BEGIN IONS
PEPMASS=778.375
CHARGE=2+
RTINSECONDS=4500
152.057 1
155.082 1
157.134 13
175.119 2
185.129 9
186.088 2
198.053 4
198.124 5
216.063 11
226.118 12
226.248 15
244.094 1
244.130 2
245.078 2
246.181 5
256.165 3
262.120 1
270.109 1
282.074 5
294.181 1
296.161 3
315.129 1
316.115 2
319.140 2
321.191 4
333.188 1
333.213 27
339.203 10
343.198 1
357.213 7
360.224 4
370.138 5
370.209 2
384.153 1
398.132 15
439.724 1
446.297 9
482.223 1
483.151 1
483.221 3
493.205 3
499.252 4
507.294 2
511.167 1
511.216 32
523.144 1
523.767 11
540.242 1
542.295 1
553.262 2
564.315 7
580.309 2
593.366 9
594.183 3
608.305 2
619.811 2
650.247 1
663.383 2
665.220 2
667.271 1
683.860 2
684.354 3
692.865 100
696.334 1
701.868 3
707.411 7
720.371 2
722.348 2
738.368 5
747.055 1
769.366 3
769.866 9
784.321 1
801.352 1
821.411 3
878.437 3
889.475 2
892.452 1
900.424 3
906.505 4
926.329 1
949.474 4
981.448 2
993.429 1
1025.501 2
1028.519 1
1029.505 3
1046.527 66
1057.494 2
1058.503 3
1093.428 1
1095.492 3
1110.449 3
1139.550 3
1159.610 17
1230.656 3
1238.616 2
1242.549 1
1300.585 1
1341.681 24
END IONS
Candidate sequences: {"AIANEC(triox)QANFISVK": "good"}
Modifications: trioxidation on C6; Molecular formula: C65H106N18O24S; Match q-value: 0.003; Neutral mass: 1554.735 Da; Order taken from the database: A1-I2, Q7-A8, V13-K14
Explained peaks:
333.213 y3
157.134 a2
593.366 y5
769.866 p-NH3^2
446.297 y4
185.129 b2
707.411 y6
246.181 y2
906.505 y8
499.252 b5
256.165 b3
1110.449 b10
769.366 p-H2O^2
1057.494 y9
370.209 b4
889.475 y8-NH3
650.247 b6
482.223 b5-NH3
1300.585 y11
1093.428 b10-NH3

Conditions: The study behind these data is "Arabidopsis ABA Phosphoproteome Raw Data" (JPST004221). The sample was sourced from Arabidopsis thaliana. Conditions of this sample: strain: Col-0; genotype: wild type; material: root; treatment: abscisic acid (ABA); dose: 50 µM; time: 0 min; extract: phosphopeptide enrichment (HAMMOC). Protease for the digest: trypsin. Mass spectrometer: Q Exactive. Fragmentation method: HCD.